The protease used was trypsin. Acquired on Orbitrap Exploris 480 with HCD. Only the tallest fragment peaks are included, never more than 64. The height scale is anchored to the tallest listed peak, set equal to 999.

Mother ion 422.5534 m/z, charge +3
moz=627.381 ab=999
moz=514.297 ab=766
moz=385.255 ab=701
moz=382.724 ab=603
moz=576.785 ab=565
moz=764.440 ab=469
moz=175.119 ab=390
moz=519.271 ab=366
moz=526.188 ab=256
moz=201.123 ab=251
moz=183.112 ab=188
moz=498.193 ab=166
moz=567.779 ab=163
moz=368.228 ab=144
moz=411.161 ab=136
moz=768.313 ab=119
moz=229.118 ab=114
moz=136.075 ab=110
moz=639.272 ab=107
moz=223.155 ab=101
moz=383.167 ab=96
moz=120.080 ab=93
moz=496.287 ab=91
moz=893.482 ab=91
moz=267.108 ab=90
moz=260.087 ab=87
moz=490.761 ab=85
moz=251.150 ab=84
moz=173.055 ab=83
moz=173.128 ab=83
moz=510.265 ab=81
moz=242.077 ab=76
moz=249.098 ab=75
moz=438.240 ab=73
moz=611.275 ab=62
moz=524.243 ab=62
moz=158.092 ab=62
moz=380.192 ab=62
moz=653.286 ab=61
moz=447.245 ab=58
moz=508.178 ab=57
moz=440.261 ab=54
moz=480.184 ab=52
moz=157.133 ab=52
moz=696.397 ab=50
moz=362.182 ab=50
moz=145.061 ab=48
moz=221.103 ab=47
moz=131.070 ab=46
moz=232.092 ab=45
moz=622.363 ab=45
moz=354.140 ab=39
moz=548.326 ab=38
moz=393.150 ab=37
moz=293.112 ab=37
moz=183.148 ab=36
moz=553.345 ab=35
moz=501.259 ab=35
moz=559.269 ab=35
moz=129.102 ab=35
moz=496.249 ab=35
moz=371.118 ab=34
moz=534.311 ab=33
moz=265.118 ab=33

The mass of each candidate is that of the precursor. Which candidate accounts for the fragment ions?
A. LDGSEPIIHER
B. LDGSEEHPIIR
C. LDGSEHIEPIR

C

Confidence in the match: 99%
Ion assignments: 627.381 y5; 514.297 y4; 385.255 y3; 382.724 y6(2+); 576.785 y10(2+); 764.440 y6; 175.119 y1; 519.271 y9(2+); 201.123 a2; 567.779 y10-H2O(2+); 368.228 y3-NH3; 411.161 GSEH internal; 229.118 b2; 639.272 b6; 223.155 HI-CO internal; 496.287 y4-H2O; 893.482 y7; 267.108 EH internal; 260.087 DGS internal; 490.761 y8(2+); 251.150 HI internal; 173.055 DG internal; 510.265 y9-H2O(2+); 242.077 DGS-H2O internal; 249.098 EH-H2O internal; 438.240 y7-H2O(2+); 611.275 a6; 158.092 y1-NH3; 380.192 EHI internal; 447.245 y7(2+); 362.182 EHI-H2O internal; 145.061 GS internal; 354.140 SEH internal